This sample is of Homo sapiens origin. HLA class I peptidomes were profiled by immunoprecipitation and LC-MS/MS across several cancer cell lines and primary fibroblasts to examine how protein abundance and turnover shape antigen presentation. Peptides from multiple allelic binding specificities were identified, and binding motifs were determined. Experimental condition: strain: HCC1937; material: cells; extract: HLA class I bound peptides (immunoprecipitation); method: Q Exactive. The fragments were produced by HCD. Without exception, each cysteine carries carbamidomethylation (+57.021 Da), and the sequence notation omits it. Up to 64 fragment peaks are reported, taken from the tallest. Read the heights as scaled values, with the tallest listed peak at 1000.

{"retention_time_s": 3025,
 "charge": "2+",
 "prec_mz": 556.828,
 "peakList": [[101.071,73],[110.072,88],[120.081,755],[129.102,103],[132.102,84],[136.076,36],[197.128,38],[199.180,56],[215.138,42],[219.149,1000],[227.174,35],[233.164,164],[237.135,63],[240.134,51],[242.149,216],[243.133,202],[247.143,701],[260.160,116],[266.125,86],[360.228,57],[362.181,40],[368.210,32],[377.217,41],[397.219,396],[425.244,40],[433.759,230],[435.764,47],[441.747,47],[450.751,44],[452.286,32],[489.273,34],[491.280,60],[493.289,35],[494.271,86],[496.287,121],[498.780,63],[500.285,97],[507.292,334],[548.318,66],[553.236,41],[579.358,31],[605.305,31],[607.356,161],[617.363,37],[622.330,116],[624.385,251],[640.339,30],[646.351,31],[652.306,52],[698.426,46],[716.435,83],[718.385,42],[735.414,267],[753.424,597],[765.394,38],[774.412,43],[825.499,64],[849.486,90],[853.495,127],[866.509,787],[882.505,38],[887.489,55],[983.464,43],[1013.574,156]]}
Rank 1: VFIEKVHQL [good]
Molecular formula: C53H85N13O13 | Calculated mass: 1111.6390 Da | Matched intensity: 85%
What each peak is: 132.102 is y1 | 260.160 is y2 | 397.219 is y3 | 496.287 is y4 | 624.385 is y5 | 753.424 is y6 | 377.217 is y6(2+) | 866.509 is y7 | 433.759 is y7(2+) | 1013.574 is y8 | 507.292 is y8(2+) | 247.143 is b2 | 360.228 is b3 | 489.273 is b4 | 617.363 is b5 | 716.435 is b6 | 853.495 is b7 | 491.280 is b8(2+) | 242.149 is y2-H2O | 243.133 is y2-NH3 | 240.134 is y4-NH3(2+) | 607.356 is y5-NH3 | 735.414 is y6-H2O | 368.210 is y6-H2O(2+) | 849.486 is y7-NH3 | 425.244 is y7-NH3(2+) | 498.780 is y8-NH3(2+) | 698.426 is b6-H2O | 219.149 is a2 | 825.499 is a7 | 548.318 is prec-NH3(2+) | 237.135 is int. VH | 266.125 is int. HQ | 493.289 is int. KVHQ | 494.271 is int. EKVH | 101.071 is imm(Q) | 110.072 is imm(H) | 120.081 is imm(F)